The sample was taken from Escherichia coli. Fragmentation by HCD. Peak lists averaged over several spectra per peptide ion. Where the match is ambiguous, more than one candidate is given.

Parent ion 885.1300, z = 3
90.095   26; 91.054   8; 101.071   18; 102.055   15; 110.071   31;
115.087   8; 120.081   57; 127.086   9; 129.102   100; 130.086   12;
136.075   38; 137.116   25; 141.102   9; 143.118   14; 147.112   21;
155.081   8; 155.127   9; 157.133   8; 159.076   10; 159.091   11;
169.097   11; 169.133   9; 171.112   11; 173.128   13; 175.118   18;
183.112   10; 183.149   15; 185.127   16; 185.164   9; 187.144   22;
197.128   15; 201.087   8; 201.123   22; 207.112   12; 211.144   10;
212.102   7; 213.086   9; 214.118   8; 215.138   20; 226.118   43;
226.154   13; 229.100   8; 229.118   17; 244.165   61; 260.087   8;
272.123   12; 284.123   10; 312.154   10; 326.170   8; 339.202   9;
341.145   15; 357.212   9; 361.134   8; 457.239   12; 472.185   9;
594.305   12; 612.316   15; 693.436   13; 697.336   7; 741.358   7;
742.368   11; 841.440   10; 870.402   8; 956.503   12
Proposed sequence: C(+39.99)INKLEEITSGDLIVDGLKVNDPK, tentative, 60%
Marked peaks: 102.055 -> Imm-E, 129.102 -> y1-H2O, 130.086 -> y1-NH3, 147.112 -> y1, 226.154 -> y2-H2O, 229.100 -> a2, 244.165 -> y2, 594.305 -> b5-H2O, 612.316 -> b5, 741.358 -> b6, 870.402 -> b7